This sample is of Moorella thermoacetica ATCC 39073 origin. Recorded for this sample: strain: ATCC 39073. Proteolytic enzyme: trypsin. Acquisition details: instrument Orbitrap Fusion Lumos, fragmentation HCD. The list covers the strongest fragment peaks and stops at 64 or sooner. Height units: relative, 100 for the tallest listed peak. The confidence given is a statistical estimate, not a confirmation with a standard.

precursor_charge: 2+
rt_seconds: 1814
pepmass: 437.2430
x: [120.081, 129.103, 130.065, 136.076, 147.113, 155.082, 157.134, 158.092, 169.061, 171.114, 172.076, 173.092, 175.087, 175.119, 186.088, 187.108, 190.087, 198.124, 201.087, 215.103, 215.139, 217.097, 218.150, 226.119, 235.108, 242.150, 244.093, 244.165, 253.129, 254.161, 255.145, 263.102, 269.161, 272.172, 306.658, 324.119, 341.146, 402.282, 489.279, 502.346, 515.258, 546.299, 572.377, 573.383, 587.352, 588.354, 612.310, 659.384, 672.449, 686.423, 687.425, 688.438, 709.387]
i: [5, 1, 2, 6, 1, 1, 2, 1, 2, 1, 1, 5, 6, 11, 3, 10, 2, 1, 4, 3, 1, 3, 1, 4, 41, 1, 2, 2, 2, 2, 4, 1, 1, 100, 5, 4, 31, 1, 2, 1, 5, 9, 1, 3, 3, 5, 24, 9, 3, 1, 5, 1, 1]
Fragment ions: 175.119: y1 +R; 489.279: y4 +TVN; 546.299: y5 +G; 659.384: y6 +L; 215.103: b2 +DV; 158.092: y1-NH3; 187.108: a2
Hits:
- DVLGTVNR [more likely than not]
Precursor neutral mass: 872.471 Da